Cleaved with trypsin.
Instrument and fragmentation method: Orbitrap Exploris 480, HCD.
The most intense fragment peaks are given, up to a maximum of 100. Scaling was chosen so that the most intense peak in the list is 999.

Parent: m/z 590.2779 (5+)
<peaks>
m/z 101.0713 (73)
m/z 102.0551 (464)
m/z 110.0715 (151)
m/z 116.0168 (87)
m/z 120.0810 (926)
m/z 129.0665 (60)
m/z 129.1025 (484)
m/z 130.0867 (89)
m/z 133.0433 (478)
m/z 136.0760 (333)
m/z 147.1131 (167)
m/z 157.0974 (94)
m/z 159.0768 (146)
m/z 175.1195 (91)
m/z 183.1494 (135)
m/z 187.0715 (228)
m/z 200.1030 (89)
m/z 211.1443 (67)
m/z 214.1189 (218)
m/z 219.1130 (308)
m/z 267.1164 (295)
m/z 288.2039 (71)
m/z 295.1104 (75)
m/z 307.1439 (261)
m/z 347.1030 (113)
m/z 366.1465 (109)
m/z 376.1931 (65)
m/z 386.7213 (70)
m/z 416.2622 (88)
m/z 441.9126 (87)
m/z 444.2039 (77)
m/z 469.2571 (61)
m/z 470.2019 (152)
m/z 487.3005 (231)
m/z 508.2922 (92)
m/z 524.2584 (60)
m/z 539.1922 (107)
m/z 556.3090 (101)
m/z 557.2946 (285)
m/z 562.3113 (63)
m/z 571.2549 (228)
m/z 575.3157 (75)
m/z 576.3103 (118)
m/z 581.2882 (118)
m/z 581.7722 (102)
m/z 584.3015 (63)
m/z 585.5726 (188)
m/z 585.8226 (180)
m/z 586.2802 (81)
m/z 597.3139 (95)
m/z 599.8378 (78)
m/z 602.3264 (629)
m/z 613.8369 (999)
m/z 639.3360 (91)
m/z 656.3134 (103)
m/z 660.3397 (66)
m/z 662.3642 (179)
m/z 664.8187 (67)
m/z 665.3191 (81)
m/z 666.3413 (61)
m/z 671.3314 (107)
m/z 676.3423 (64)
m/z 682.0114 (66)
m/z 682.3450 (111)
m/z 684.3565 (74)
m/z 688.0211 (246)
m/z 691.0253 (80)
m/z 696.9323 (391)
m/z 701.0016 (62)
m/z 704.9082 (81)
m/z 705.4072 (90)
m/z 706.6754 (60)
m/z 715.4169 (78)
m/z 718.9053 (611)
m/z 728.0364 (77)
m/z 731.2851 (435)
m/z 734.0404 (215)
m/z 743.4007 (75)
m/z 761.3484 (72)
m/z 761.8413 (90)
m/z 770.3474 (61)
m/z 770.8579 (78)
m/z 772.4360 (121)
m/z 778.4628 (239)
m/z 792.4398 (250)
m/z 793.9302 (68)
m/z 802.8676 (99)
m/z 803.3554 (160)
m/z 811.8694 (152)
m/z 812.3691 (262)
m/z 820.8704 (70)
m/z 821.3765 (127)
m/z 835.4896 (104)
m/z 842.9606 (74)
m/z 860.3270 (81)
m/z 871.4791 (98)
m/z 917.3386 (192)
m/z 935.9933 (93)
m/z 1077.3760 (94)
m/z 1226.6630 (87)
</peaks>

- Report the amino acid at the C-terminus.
  K, that is, lysine.

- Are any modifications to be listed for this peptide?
  Yes: carbamidomethylation on C19, carbamidomethylation on C22 and carbamidomethylation on C25.

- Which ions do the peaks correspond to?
  147.1131 (y1), 307.1439 (y2), 470.2019 (y3), 571.2549 (y4), 731.2851 (y5), 366.1465 (y5++), 860.3270 (y6), 1077.3760 (y8), 539.1922 (y8++), 157.0974 (b2), 508.2922 (b5), 557.2946 (b11++), 1226.6630 (b12), 613.8369 (b12++), 662.3642 (b13++), 441.9126 (b13+++), 718.9053 (b14++), 792.4398 (b15++), 842.9606 (b16++), 562.3113 (b16+++), 871.4791 (b17++), 935.9933 (b18++), 130.0867 (y1-NH3), 715.4169 (b7-H2O), 129.1025 (a2), 159.0768 (int TG), 183.1494 (int LP-CO), 187.0715 (int GE), 211.1443 (int LP), 347.1030 (int GEC(+57.02)), 102.0551 (immonium E), 110.0715 (immonium H), 120.0810 (immonium F), 133.0433 (immonium C(cam)), 136.0760 (immonium Y)

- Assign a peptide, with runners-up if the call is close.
  GVTHLKPGDHALPIFTGEC(+57.02)GEC(+57.02)TYC(+57.02)K
Conf.: confident, 99%

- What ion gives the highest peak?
  m/z 613.8369 is due to b12++, that is, the first 12 residues (GVTHLKPGDHAL), charge 2+.

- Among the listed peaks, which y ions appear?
  y1, y2, y3, y4, y5, y6 and y8.

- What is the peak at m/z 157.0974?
  Ion b2 is the peak at m/z 157.0974: the first 2 residues (GV), charge 1+.

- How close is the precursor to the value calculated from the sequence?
  m/z (calc) = 590.2765; error = +2.3 ppm.